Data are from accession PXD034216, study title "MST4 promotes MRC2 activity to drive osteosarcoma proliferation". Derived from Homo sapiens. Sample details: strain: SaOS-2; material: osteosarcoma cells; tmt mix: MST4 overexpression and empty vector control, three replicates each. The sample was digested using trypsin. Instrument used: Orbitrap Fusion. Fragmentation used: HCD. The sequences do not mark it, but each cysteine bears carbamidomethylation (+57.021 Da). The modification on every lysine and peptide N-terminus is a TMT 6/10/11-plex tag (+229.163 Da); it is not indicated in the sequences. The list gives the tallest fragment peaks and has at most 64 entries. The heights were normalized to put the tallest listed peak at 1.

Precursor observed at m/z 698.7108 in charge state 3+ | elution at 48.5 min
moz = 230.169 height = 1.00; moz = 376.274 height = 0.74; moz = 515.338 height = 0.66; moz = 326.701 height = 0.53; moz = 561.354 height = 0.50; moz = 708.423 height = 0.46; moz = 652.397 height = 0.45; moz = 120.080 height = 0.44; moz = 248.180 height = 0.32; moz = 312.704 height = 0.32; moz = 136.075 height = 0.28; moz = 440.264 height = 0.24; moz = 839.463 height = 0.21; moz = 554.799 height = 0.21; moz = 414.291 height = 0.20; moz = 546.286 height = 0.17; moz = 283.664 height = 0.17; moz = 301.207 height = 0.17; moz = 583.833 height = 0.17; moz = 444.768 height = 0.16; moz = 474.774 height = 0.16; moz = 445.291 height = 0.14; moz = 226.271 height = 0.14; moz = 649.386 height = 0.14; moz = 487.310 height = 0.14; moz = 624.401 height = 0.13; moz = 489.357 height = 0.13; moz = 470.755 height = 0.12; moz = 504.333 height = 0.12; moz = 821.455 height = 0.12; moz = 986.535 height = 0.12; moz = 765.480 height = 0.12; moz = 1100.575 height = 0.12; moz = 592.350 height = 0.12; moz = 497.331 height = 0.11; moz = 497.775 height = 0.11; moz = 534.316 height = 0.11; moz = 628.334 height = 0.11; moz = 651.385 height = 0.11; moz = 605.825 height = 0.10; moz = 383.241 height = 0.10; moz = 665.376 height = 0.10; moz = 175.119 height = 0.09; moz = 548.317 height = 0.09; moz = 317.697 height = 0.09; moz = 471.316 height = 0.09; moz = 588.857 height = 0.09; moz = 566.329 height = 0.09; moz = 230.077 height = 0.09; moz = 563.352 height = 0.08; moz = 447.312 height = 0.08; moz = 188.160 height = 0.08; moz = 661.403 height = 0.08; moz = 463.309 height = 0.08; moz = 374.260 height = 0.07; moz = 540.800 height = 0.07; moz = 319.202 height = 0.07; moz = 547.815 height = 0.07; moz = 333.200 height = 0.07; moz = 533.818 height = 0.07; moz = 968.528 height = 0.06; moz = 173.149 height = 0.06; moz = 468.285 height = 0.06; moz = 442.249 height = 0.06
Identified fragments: 120.080 (Imm-F), 230.077 (internal NN(+0.98)), 230.169 (cleaved tag), 301.207 (b1), 317.697 (b4-H2O^2), 326.701 (b4^2), 376.274 (y1), 383.241 (b5^2), 414.291 (b2), 440.264 (b6^2), 487.310 (y2-NH3), 497.331 (b3-H2O), 497.775 (b7^2), 504.333 (y2), 515.338 (b3), 546.286 (b8-NH3^2), 554.799 (b8^2), 561.354 (y3), 624.401 (a4), 628.334 (b9^2), 652.397 (b4), 708.423 (y4), 765.480 (b5), 839.463 (y5), 986.535 (y6), 1100.575 (y7)
Ranked matches:
* AITHLNN(+0.98)NFMFGQK (90%)
* AITHLN(+0.98)NNFMFGQK (5%)
Theoretical neutral mass: 2093.1134 Da | Error: -1.3 ppm | Intensity explained: 62% | Protein match: Heterogeneous nuclear ribonucleoprotein L (HNRNPL, P14866) | Residues: 435-448 | Precursor neutral mass: 2093.111 Da